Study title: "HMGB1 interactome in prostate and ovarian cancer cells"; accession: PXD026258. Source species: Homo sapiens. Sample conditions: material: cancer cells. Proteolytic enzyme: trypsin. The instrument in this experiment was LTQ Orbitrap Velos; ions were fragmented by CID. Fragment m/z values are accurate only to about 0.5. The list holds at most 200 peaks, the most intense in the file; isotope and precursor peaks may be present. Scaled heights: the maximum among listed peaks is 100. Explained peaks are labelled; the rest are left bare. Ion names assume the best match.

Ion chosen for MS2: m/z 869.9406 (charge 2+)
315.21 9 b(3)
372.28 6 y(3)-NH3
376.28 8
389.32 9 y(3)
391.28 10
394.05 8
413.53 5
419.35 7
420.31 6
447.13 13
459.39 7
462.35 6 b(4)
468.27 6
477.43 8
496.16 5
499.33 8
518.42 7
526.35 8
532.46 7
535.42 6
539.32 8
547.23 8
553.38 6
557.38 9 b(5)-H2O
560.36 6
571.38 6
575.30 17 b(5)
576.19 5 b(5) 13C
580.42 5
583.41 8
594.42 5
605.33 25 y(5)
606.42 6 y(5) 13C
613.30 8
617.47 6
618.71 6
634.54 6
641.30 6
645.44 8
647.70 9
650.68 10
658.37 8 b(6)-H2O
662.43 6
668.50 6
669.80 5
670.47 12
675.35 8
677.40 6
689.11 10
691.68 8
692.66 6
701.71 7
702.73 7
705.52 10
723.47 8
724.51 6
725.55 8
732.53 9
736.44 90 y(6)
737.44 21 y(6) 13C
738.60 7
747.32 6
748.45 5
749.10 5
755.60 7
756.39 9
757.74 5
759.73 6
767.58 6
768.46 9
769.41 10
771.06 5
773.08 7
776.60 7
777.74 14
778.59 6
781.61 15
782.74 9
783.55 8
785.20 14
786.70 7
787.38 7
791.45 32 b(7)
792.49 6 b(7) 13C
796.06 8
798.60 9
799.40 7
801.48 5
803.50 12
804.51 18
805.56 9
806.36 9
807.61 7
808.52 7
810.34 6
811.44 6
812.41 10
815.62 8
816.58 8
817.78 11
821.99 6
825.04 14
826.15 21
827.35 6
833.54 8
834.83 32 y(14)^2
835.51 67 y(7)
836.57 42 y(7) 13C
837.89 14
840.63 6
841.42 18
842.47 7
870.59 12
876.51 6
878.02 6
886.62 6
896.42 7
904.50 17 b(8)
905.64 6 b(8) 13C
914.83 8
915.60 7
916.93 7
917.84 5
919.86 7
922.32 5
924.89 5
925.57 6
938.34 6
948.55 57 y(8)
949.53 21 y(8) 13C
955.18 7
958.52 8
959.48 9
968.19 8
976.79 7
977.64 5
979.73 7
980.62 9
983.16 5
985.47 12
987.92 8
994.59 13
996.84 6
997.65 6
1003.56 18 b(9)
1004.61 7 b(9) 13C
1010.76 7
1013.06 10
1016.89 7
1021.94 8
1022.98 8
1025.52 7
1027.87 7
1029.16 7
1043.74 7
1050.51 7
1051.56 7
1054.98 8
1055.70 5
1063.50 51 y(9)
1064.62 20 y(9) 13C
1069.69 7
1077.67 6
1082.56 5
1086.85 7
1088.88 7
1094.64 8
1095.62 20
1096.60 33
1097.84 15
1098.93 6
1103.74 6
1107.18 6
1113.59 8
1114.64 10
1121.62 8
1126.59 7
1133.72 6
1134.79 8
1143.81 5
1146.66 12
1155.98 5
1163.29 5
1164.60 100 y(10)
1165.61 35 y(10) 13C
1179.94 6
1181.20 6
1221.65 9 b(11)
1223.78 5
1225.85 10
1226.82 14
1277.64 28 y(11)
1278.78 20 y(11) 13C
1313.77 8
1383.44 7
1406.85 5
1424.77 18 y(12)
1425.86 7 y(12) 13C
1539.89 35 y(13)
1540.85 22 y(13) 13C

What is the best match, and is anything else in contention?
AKDFLTDLVMSEVDR [near certain, 99%]